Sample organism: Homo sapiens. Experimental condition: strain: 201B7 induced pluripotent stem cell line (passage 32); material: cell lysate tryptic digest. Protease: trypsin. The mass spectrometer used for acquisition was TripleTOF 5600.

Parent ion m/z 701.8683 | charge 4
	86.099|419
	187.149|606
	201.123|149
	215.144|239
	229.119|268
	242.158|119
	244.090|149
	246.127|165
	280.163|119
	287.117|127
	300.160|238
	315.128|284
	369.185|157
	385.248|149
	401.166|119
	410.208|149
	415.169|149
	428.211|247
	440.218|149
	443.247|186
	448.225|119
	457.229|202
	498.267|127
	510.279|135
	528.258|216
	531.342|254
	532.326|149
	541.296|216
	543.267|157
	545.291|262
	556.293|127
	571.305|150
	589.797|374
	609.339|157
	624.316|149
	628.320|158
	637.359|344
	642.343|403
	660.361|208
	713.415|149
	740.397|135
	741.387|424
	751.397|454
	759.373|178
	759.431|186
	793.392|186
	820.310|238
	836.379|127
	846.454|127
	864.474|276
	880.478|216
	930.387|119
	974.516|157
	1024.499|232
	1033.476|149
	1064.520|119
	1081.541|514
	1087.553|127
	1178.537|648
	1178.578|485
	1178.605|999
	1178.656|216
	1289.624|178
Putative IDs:
1. TISSSLAVVDLIDAIQPGC(+57.02)INYDLVK, 0.90
Modifications: carbamidomethylation on C19 | Formula: C124H206N30O41S | Precursor mass error: -8.4 ppm | Intensity explained: 30% | From protein: Plastin-3 (PLS3, P13797) | Residues: 548-573 | Order taken from the database: T1-A7, V9-Q16, Y22-K26
Fragment ions: 1081.54 y9; 1178.58 y10; 751.40 y6; 642.34 b7-H2O; 589.80 y10++; 637.36 y5; 864.47 y7; 428.21 DAIQ internal; 1024.50 y8; 660.36 b7; 457.23 DLID internal; 759.43 b8; 1289.62 y11-NH3; 571.31 b6-H2O; 1064.52 y9-NH3